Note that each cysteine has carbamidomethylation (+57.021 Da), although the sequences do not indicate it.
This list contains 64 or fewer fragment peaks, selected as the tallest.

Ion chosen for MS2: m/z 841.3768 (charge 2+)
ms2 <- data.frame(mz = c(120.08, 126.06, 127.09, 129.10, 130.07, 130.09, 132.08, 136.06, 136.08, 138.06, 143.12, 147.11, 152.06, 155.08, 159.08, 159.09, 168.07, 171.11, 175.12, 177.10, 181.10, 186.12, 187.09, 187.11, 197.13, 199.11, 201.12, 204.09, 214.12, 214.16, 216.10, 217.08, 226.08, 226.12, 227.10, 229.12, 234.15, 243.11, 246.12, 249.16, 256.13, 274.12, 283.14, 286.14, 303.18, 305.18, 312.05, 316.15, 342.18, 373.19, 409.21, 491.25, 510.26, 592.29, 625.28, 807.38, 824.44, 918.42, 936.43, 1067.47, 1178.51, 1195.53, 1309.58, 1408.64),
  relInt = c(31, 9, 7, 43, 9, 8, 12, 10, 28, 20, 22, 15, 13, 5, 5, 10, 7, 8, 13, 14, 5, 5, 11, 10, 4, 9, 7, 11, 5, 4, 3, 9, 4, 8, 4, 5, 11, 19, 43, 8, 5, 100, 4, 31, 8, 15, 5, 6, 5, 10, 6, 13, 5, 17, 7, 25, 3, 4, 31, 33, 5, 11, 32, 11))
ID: SWVNQMESQTGEASK
Conf.: confident, 99%
Mods: none
Formula: C69H108N20O27S
Calculated mass: 1680.7413 Da
Intensity explained: 56%
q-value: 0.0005
Precursor neutral mass: 1680.739 Da
Order not fixed by the main ion series: S1-W2, S8-Q9, G11-E12
Peaks accounted for: [(129.10, "y(1)-H2O"), (130.09, "y(1)-NH3"), (147.11, "y(1)"), (159.08, "TG internal"), (159.09, "immonium W"), (186.12, "VN-CO internal"), (214.12, "VN internal"), (216.10, "SQ internal"), (217.08, "ES internal"), (234.15, "y(2)"), (243.11, "NQ internal"), (246.12, "a(2)"), (274.12, "b(2)"), (305.18, "y(3)"), (342.18, "VNQ internal"), (373.19, "b(3)"), (491.25, "y(5)"), (592.29, "y(6)"), (807.38, "y(8)"), (918.42, "y(9)-H2O"), (936.43, "y(9)"), (1067.47, "y(10)"), (1195.53, "y(11)"), (1309.58, "y(12)"), (1408.64, "y(13)")]

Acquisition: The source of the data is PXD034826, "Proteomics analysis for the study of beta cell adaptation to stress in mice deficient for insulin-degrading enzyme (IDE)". The sample was obtained from Mus musculus. Experimental condition: strain: NOD; material: pancreatic islets. The digesting enzyme was trypsin. Acquisition instrument: timsTOF. Fragment m/z values are singly charged equivalents where a charge could be assigned, and as recorded otherwise.